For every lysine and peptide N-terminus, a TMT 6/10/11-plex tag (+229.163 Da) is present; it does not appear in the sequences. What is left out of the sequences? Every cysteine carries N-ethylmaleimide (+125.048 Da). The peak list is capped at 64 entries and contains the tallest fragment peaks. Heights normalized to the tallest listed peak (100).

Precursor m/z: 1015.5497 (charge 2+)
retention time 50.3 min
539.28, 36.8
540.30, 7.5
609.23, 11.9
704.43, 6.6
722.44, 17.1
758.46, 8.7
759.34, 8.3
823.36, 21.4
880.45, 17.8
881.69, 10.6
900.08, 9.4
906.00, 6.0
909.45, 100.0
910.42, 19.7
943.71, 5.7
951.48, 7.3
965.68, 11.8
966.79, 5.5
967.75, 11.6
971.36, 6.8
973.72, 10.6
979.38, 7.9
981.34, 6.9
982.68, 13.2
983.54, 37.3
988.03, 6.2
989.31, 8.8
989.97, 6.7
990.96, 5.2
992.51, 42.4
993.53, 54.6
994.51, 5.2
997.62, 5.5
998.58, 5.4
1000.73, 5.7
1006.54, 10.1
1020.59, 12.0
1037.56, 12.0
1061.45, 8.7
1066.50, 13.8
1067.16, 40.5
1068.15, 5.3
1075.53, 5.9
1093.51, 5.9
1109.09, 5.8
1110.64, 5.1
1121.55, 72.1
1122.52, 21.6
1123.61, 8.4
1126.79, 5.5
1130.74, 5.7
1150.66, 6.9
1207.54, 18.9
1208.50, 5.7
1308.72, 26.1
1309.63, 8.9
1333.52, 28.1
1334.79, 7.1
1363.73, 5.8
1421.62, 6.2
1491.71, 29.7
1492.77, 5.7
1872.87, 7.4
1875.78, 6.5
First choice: S(fo)YTITGLQPGTDYK - 60%; or SYT(fo)ITGLQPGTDYK - 30%
Source protein: Fibronectin (Fn1, P11276)
Residues: 1957-1970
Peak annotations for the first candidate:
539.28,y2
540.30,y2 iso1
609.23,b3
704.43,b4-H2O
722.44,b4
823.36,b5
880.45,b6
909.45,y6
910.42,y6 iso1
993.53,b7
994.51,b7 iso1
1006.54,p-H2O²⁺
1037.56,y7
1093.51,a8
1121.55,b8
1122.52,b8 iso1
1150.66,y8
1207.54,y9
1208.50,y9 iso1
1308.72,y10
1309.63,y10 iso1
1421.62,y11
1491.71,b12
1492.77,b12 iso1

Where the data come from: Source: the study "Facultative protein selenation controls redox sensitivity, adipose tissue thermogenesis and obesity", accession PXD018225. Sample source (organism): Mus musculus. Protease for the digest: trypsin. MS/MS on LTQ Orbitrap Velos, fragmentation by CID. Fragments were measured at unit resolution, so match them within 0.5 m/z.